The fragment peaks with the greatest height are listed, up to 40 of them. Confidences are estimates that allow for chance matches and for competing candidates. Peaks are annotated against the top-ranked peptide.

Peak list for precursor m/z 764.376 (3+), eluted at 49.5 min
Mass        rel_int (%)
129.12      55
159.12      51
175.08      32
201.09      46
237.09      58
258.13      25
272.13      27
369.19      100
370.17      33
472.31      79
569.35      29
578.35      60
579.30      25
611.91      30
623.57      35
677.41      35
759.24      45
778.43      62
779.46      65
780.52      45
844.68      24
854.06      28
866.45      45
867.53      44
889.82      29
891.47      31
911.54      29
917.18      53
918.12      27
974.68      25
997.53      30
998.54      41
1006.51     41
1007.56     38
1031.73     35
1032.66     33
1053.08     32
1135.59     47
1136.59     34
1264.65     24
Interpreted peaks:
y4	472.31
y15(2+)	917.18
y16(2+)	974.68
b14(2+)	854.06
y1-18	129.12
a2	201.09
y15(3+) or y10-18(2+)	611.91
Possible sequences:
1. EVDDPRKPNCFELYIPNNK: very likely, 90%
Elemental formula: C101H155N27O32S | Bonds covered: 4 of 18 | Protein: Cytohesin-2 (Cyth2, P63034) | Protein positions: 313-331 | Organism: Mus musculus | Measured neutral mass: 2290.106 Da | Stretches of unproven order: E1-D3, P5-Y14, P16-K19

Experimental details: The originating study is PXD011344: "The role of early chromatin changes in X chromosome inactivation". The analysed material came from Mus musculus. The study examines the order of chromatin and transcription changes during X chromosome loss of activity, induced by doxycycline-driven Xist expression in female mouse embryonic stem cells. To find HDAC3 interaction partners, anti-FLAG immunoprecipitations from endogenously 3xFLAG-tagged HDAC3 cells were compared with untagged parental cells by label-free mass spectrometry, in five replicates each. Proteins were digested with trypsin. Instrument: Orbitrap Fusion, HCD. Low-resolution MS/MS; allow 0.5 m/z on fragment masses.